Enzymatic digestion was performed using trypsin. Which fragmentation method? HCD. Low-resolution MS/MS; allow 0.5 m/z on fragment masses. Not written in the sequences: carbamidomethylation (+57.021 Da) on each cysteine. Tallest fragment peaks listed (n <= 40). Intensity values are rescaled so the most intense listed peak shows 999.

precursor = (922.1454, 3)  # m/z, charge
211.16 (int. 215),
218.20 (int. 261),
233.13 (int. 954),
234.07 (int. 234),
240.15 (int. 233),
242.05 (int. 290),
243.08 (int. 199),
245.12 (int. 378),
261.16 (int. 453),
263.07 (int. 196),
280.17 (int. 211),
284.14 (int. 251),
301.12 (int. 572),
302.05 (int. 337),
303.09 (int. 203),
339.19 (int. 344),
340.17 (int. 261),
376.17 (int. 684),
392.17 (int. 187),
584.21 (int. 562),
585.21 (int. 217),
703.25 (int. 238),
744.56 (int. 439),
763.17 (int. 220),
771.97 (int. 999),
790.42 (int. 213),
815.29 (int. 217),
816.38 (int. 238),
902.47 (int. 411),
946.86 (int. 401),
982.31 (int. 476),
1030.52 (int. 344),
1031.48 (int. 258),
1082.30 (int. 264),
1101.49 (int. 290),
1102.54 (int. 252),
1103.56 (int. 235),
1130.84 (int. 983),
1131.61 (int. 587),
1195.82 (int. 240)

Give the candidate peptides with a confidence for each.
LFDEPTVAGLAAHLDLAQSACPALQR
Confidence: 99%
Close rivals: -

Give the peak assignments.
{"a2": 233.13, "b2": 261.16, "b3": 376.17, "y5": 584.21, "y5 13C": 585.21, "b6": 703.25, "y6": 744.56, "y14++": 790.42, "y7": 815.29, "y8": 902.47, "y18++": 946.86, "y19++": 982.31, "y9": 1030.52, "y21++ or b21-H2O++": 1082.30, "y10": 1101.49, "y10 13C": 1102.54, "y22++": 1130.84}